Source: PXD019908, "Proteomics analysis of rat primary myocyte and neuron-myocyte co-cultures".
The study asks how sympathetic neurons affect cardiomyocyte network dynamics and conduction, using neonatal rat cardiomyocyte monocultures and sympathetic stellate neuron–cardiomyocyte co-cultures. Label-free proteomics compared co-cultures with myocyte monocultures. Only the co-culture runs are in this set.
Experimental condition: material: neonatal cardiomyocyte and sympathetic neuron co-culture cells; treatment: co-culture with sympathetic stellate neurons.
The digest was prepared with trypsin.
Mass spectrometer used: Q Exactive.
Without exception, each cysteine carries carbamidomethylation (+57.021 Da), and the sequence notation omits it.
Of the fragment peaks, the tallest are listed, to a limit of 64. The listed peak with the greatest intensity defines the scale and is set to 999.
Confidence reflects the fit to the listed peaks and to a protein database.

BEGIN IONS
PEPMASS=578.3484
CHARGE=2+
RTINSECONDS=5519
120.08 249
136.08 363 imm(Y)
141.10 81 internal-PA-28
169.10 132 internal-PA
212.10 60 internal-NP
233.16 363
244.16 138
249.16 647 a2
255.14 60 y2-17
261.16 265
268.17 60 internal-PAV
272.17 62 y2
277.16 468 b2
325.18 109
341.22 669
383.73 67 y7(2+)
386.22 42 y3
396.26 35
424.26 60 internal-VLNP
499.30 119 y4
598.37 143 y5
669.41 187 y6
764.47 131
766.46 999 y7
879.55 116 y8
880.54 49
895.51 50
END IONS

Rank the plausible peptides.
YLLPAVLNPR (prob. 0.99)

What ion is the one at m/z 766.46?
m/z 766.46 is y7: the last 7 residues (PAVLNPR), charge 1+.

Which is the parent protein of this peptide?
von Willebrand factor A domain-containing protein 5A (Vwa5a, Q75WE7), residues 143 to 152; it is shared, with other genes numbering 1.